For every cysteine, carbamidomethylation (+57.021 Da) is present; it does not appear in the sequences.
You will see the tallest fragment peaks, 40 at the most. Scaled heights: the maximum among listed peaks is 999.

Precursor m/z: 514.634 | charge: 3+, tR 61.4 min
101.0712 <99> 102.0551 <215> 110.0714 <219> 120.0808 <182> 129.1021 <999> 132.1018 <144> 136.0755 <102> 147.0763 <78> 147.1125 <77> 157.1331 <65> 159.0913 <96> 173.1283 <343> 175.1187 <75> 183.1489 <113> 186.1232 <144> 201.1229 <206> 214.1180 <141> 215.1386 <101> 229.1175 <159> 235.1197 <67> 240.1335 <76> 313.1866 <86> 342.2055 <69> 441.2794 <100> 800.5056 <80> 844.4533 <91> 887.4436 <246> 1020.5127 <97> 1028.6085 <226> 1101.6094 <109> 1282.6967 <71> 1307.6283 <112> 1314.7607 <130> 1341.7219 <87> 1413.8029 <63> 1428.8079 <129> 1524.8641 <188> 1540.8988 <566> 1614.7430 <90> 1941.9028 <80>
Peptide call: KVNVVEQEKIDKL 90%
Explained intensity: 13% | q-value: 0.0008 | Neutral mass: 1540.880 Da
Annotation: {"132.10": "y1+ +L", "1101.61": "y9+", "1413.80": "y12+ +VNV", "441.28": "b4+", "1282.70": "b11+", "101.07": "Imm-Q", "102.06": "Imm-E"}

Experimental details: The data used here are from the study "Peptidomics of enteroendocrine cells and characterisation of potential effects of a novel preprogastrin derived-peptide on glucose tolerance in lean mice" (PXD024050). The sample under study is from Mus musculus. The peptides were analyzed without enzymatic digestion. The measurements were made on Q Exactive.